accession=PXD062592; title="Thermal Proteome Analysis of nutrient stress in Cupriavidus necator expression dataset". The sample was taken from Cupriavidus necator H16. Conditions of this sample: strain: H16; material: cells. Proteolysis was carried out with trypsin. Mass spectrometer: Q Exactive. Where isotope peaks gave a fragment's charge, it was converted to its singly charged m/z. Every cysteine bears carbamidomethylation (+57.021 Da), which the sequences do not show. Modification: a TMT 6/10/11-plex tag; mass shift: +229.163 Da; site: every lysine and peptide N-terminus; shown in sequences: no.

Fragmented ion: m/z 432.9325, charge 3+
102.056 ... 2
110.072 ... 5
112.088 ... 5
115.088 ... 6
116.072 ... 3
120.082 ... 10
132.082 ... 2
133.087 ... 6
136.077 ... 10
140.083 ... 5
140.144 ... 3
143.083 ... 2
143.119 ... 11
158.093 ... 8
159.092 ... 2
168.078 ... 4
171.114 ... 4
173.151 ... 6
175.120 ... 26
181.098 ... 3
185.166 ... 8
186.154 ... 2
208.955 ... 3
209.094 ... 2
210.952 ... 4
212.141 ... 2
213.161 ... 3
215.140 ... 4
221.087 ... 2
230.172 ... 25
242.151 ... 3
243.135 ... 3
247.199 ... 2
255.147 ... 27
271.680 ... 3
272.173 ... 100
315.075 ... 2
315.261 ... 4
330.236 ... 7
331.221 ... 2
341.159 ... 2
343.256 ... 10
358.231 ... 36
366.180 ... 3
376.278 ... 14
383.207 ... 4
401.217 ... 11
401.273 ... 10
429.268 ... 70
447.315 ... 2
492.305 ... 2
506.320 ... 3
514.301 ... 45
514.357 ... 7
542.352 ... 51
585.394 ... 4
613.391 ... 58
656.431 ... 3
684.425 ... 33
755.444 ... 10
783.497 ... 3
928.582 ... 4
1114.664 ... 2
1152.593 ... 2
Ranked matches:
  QALAAVIEPR (99%)
Modified residues: only the fixed ones
Molecular formula: C55[13C]4H102N15[15N]O16
Intensity explained: 82%
Backbone bonds with an ion: 9 of 9
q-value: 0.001
Protein match: Cell division protein FtsA (ftsA, Q0K6M8)
Position in protein: 290-299
Taxon: Cupriavidus necator
Observed mass: 1295.776 Da
Peak annotations: 102.056 E immonium, 112.088 R-NH3 immonium, 115.088 internal-AA-CO, 143.083 internal-AA, 143.119 internal-AV-CO, 158.093 y1-NH3, 171.114 internal-AV, 175.120 y1, 185.166 internal-VI-CO, 213.161 internal-VI, 215.140 internal-IE-CO, 230.172 intact tag, 242.151 internal-AAV, 243.135 internal-IE, 255.147 y2-NH3, 272.173 y2, 330.236 a1, 358.231 b1, 383.207 y3-H2O, 401.217 y3, 401.273 a2, 429.268 b2, 514.301 y4, 514.357 a3, 542.352 b3, 585.394 a4, 613.391 b4, 656.431 a5, 684.425 b5, 755.444 y7, 783.497 b6